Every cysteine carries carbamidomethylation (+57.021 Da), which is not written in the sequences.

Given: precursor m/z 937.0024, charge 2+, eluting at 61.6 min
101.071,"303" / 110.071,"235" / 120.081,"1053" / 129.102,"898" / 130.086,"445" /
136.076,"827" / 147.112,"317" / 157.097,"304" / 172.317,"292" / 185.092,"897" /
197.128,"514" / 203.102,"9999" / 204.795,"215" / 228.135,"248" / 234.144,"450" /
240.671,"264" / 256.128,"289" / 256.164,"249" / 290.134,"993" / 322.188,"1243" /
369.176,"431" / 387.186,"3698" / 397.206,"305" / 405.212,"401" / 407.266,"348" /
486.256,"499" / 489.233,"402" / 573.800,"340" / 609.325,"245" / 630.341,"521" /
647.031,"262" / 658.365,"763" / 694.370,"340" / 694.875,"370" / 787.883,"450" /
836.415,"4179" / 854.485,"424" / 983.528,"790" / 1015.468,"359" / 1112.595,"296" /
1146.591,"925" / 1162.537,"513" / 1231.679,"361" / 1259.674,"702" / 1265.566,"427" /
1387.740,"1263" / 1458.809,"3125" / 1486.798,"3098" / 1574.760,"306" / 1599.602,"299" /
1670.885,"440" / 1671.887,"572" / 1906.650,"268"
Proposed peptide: FSRPGLPVEYLQVPSPS (0.90)
Chemical formula: C87H133N21O25 | Calculated mass: 1871.9781 Da | Matched intensity: 72% | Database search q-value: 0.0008
Peaks accounted for:
101.071,"303" imm(Q) / 110.071,"235" unassigned / 120.081,"1053" imm(F) / 129.102,"898" unassigned / 130.086,"445" unassigned /
136.076,"827" imm(Y) / 147.112,"317" unassigned / 157.097,"304" unassigned / 172.317,"292" unassigned / 185.092,"897" y2-H2O /
197.128,"514" int PV / 203.102,"9999" y2 / 204.795,"215" unassigned / 228.135,"248" int QV / 234.144,"450" unassigned /
240.671,"264" unassigned / 256.128,"289" unassigned / 256.164,"249" unassigned / 290.134,"993" y3 / 322.188,"1243" unassigned /
369.176,"431" y4-H2O / 387.186,"3698" y4 / 397.206,"305" unassigned / 405.212,"401" int YLQ / 407.266,"348" unassigned /
486.256,"499" y5 / 489.233,"402" int PVEY / 573.800,"340" b10^2+ / 609.325,"245" unassigned / 630.341,"521" b11^2+ /
647.031,"262" unassigned / 658.365,"763" b6 / 694.370,"340" b12^2+ / 694.875,"370" b12^2+ M+1 / 787.883,"450" unassigned /
836.415,"4179" unassigned / 854.485,"424" b8 / 983.528,"790" b9 / 1015.468,"359" unassigned / 1112.595,"296" unassigned /
1146.591,"925" b10 / 1162.537,"513" unassigned / 1231.679,"361" a11 / 1259.674,"702" b11 / 1265.566,"427" unassigned /
1387.740,"1263" b12 / 1458.809,"3125" a13 / 1486.798,"3098" b13 / 1574.760,"306" unassigned / 1599.602,"299" unassigned /
1670.885,"440" b15 / 1671.887,"572" b15 M+1 / 1906.650,"268" unassigned

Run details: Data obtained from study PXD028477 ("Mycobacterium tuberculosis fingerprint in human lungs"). Organisms in this study: Homo sapiens and Mycobacterium tuberculosis H37Rv. Sample details: material: exhaled breath condensate; extract: total protein, trypsin digest. Protein digestion was performed with trypsin. Instrument | Q Exactive HF-X.